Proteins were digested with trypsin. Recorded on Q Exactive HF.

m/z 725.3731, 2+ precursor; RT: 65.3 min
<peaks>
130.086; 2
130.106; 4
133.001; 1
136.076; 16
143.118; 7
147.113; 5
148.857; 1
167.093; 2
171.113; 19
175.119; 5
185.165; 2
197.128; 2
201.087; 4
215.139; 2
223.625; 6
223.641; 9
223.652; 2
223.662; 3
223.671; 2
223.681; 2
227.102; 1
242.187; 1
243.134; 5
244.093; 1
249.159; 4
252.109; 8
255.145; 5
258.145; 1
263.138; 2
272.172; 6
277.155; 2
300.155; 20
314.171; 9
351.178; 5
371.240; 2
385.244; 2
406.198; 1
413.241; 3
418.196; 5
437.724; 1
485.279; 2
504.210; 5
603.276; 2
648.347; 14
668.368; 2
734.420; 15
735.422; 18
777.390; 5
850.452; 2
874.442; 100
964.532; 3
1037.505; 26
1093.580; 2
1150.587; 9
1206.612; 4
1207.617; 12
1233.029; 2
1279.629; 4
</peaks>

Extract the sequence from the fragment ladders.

Taking the precursor at m/z 725.3731 with its charge of 2+, we get a neutral mass of 1448.732 Da.

Reading from the C-terminal end, the y series starts at water plus a proton (19.018):
y1 175.119: +156.101 = R
y2 272.172: +97.053 = P
y3 371.240: +99.068 = V
y4 485.279: +114.039 = N
y5 648.347: +163.068 = Y
y6 777.390: +129.043 = E
y7 874.442: +97.052 = P
y8 1037.505: +163.063 = Y
y9 1150.587: +113.082 = L/I
y10 1279.629: +129.042 = E
From the last y ion up to MH+: 170.11 = a gap consistent with A + V, or G + L/I

The b-ion series, read from the N-terminus, with a start of 1.007 (one proton):
b2 171.113: +170.106 = a gap consistent with A + V, or G + L/I
b3 300.155: +129.042 = E
b4 413.241: +113.086 = L/I

Reading, N- to C-terminus: <gap 170.106>ELYPEYNVPR (unresolved stretches are given as masses). Read L as L or I.

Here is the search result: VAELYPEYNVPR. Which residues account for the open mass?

The gap of 170.106 is VA, calculated 170.106.
Total: 1448.730 Da calculated, 1448.732 Da from the precursor.

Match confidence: 0.99
Identified fragments: 874.44: y7; 1037.51: y8; 300.16: b3; 171.11: b2; 136.08: Imm-Y; 648.35: y5; 1150.59: y9; 314.17: internal-AEL; 143.12: a2; 272.17: y2; 243.13: internal-EL; 175.12: y1; 777.39: y6; 504.21: internal-PEYN; 255.15: y2-17; 201.09: internal-AE; 249.16: internal-LY-28; 1279.63: y10; 413.24: b4; 197.13: internal-VP; 371.24: y3; 385.24: a4; 485.28: y4; 603.28: internal-PEYNV; 215.14: internal-EL-28; 277.16: internal-LY; 437.72: y7^2; 227.10: internal-PE; 406.20: internal-ELY